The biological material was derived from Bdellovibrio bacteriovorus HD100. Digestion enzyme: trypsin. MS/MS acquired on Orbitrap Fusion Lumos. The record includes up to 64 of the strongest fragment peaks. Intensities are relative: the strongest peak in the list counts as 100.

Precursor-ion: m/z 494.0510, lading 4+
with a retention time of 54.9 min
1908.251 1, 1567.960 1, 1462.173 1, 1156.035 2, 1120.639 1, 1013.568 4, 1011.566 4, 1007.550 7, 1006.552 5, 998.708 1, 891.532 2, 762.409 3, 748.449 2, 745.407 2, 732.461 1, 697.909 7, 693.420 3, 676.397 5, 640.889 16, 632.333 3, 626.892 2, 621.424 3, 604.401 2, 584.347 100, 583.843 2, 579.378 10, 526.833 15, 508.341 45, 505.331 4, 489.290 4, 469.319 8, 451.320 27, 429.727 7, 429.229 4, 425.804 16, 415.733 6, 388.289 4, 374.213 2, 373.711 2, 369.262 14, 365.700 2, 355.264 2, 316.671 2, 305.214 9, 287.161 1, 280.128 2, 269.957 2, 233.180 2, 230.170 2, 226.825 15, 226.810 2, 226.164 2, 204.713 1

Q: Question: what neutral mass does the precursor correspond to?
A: Neutral mass = 4 × (m/z − 1.00728) = 1972.175 Da.

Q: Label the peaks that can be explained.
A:
m/z 226.164: y1 2+
m/z 305.214: whole tag
m/z 369.262: b1 2+
m/z 425.804: b2 2+
m/z 451.320: y1
m/z 469.319: b3 2+
m/z 508.341: y2
m/z 526.833: b4 2+
m/z 579.378: y3
m/z 584.347: b5 2+
m/z 640.889: b6 2+
m/z 676.397: y4-NH3
m/z 693.420: y4
m/z 697.909: b7 2+

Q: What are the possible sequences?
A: [TMTpro]-K[TMTpro]LSDDLNAGK[TMTpro]
Confidence: 99%
Not ruled out: none

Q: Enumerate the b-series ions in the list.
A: b1, b2, b3, b4, b5, b6 and b7.

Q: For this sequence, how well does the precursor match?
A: That is an error of -1.3 ppm, since the calculated m/z is 494.0516.

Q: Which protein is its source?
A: Fumarylacetoacetate hydrolase family protein (Bd0294, Q6MR07), residues 52 to 61.

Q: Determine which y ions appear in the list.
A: y1, y2, y3 and y4.